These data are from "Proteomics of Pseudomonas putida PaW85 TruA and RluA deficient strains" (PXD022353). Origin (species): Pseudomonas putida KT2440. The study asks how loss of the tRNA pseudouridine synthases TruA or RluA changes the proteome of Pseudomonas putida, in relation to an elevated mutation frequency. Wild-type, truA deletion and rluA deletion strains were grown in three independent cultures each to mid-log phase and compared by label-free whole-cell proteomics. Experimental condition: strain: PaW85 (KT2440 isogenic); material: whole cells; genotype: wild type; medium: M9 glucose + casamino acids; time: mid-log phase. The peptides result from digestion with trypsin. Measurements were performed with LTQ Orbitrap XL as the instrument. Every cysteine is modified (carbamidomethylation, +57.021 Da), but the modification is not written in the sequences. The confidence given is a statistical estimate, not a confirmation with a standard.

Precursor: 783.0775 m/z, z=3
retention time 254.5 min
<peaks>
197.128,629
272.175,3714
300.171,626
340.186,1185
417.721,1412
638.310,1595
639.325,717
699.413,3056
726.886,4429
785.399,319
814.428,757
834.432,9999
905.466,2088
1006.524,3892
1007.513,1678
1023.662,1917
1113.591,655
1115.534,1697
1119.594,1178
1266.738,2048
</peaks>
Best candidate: WTADSVIGEVGLLTAPVSEFQK
Confidence: probable
Modifications: none; Formula: C107H167N25O34; Error: -0.0 ppm; Intensity explained: 52%; Bond coverage: 6 of 21; Species: Pseudomonas putida; Neutral mass: 2346.211 Da
Interpreted peaks:
ion	m/z
y5	638.310
y7	834.432
y7++	417.721
y8	905.466
y9	1006.524
y10	1119.594
b11	1115.534
int PV	197.128